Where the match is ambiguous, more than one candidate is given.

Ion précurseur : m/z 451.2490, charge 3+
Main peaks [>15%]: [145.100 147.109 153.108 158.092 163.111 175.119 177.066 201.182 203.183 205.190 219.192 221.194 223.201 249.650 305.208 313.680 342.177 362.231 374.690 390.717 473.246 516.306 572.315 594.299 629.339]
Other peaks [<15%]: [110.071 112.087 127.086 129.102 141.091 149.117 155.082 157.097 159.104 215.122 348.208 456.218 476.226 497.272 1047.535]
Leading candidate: unassigned

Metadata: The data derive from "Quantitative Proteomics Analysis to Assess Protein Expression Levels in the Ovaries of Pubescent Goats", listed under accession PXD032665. Species sampled: Capra hircus. The sample: strain: Anhui white goat; material: ovary; itraq mix: prepubertal and pubertal ovaries. Digest: trypsin. Instrument | Q Exactive HF.